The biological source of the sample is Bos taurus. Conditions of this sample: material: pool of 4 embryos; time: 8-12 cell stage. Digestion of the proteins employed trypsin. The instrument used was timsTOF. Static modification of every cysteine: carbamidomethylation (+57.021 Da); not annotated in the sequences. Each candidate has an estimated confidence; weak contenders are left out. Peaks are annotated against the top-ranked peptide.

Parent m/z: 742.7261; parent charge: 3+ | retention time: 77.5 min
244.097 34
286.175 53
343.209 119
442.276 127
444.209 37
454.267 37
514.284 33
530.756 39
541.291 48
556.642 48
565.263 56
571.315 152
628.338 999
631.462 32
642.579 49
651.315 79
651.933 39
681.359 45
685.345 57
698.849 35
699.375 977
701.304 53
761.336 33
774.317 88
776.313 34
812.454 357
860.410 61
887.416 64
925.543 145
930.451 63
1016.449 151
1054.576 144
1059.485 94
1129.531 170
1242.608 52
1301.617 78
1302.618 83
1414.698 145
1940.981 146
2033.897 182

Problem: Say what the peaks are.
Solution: 286.175 b3, 343.209 y3, 442.276 y4, 454.267 b5, 541.291 b6, 571.315 y5, 628.338 y6, 681.359 y7-18, 685.345 b8, 699.375 y7, 812.454 y8, 925.543 y9, 930.451 b11, 1054.576 y10, 1059.485 b12, 1301.617 b14, 1302.618 b14 isotope, 1414.698 b15, 1940.981 y20

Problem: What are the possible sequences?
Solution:
#1 TALPASGSSTGELELLAGEVPAR [very high, 99%]

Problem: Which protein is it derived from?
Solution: Epsin 1 (EPN1, F1N579), residues 414 to 436.

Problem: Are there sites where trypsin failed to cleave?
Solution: No, none.

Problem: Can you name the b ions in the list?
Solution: b3, b5, b6, b8, b11, b12, b14 and b15.